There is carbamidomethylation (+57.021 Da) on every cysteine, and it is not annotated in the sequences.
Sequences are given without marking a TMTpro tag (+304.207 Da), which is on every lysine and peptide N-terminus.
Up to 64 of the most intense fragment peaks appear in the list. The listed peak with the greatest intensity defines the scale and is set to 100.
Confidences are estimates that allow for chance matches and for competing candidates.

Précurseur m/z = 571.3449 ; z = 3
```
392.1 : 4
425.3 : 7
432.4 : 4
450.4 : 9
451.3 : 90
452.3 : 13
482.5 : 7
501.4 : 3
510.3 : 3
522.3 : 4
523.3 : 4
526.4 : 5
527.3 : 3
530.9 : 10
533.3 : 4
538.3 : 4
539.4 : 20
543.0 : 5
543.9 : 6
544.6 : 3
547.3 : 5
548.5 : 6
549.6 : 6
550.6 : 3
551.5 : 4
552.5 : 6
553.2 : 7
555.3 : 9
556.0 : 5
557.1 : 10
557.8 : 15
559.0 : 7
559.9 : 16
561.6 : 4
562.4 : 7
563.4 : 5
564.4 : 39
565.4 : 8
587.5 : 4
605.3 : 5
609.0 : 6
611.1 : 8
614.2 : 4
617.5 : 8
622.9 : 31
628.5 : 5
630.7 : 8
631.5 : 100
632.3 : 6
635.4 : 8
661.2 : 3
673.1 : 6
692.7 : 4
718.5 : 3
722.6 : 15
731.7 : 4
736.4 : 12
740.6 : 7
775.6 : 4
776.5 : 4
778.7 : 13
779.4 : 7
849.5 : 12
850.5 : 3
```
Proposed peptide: SSGSLLNNAIK 0.99
Molecular formula: C62[13C]14H132N16[15N]4O23 | Share of listed intensity explained: 47% | Cleavages seen: 5 of 10 | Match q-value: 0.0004 | Stretches of unproven order: S1-L5
Marked peaks:
```
392.1 : 4 [?]
425.3 : 7 [?]
432.4 : 4 [?]
450.4 : 9 [?]
451.3 : 90 [y1]
452.3 : 13 [y1 M+1]
482.5 : 7 [?]
501.4 : 3 [?]
510.3 : 3 [?]
522.3 : 4 [?]
523.3 : 4 [?]
526.4 : 5 [?]
527.3 : 3 [?]
530.9 : 10 [?]
533.3 : 4 [?]
538.3 : 4 [?]
539.4 : 20 [b8^2+]
543.0 : 5 [?]
543.9 : 6 [?]
544.6 : 3 [?]
547.3 : 5 [?]
548.5 : 6 [?]
549.6 : 6 [?]
550.6 : 3 [?]
551.5 : 4 [?]
552.5 : 6 [?]
553.2 : 7 [?]
555.3 : 9 [?]
556.0 : 5 [?]
557.1 : 10 [?]
557.8 : 15 [?]
559.0 : 7 [?]
559.9 : 16 [?]
561.6 : 4 [?]
562.4 : 7 [?]
563.4 : 5 [?]
564.4 : 39 [y2]
565.4 : 8 [y2 M+1]
587.5 : 4 [?]
605.3 : 5 [b4-18]
609.0 : 6 [?]
611.1 : 8 [?]
614.2 : 4 [?]
617.5 : 8 [?]
622.9 : 31 [?]
628.5 : 5 [?]
630.7 : 8 [?]
631.5 : 100 [b10^2+]
632.3 : 6 [?]
635.4 : 8 [y3]
661.2 : 3 [?]
673.1 : 6 [?]
692.7 : 4 [?]
718.5 : 3 [?]
722.6 : 15 [?]
731.7 : 4 [?]
736.4 : 12 [b5]
740.6 : 7 [?]
775.6 : 4 [?]
776.5 : 4 [?]
778.7 : 13 [?]
779.4 : 7 [?]
849.5 : 12 [b6]
850.5 : 3 [b6 M+1]
```

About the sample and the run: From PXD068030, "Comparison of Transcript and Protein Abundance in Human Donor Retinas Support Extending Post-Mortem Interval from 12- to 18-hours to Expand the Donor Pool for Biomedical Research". The sample analysed here came from Homo sapiens. Sample conditions: material: retina (macular punch inferior to fovea); mixed in multiplex: post-mortem interval 12 h and 18 h, 7 donors; fraction: high pH fraction 24% acetonitrile. The protease here was trypsin. Recorded with CID fragmentation (instrument: Orbitrap Eclipse). Fragment masses are of low resolution, good to about 0.5 m/z.